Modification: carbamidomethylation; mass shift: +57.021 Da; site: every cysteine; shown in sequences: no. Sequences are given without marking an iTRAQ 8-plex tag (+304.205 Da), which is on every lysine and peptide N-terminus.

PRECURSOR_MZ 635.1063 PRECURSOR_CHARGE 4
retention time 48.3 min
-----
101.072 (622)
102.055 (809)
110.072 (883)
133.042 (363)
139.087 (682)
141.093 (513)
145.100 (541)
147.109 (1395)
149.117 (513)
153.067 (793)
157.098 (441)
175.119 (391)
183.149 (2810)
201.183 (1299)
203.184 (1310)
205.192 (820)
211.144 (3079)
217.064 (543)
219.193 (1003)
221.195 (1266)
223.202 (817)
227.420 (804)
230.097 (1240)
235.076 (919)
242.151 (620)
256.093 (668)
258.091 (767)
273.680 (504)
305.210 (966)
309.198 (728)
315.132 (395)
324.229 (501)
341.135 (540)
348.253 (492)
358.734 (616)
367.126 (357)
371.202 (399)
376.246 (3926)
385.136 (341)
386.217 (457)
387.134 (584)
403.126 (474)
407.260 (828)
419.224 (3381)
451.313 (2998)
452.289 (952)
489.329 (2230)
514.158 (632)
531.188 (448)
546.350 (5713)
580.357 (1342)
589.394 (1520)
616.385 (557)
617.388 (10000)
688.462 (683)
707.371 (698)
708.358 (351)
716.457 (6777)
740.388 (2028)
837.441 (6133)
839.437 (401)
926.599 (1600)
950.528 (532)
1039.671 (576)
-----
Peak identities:
451.313 y1+
580.357 y2+
740.388 y3+
837.441 y4+
419.224 y4++
950.528 y5+
376.246 b1+
489.329 b2+
546.350 b3+
617.388 b4+
716.457 b5+
926.599 b7+
1039.671 b8+
348.253 a1+
589.394 a4+
688.462 a5+
183.149 int(PL-CO)
211.144 int(PL)
258.091 int(PC)
324.229 int(PLI)
387.134 int(PCE)
101.072 imm Q
102.055 imm E
133.042 imm C(cam)
305.210 intact tag
Shortlist:
1. AIGAVPLIQGESM(+15.99)IPCEK (confidence 0.90)
PTMs: oxidation on M13
Monoisotopic mass: 2536.3854 Da
Explained intensity: 69%
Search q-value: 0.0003
Taxon: Capra hircus
Observed mass: 2536.396 Da

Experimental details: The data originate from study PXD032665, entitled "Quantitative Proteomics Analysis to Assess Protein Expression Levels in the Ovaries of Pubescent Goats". The sample under study is from Capra hircus. Sample details: strain: Anhui white goat; material: ovary; itraq mix: prepubertal and pubertal ovaries. The sample was digested using trypsin. The peptides were measured on Q Exactive HF.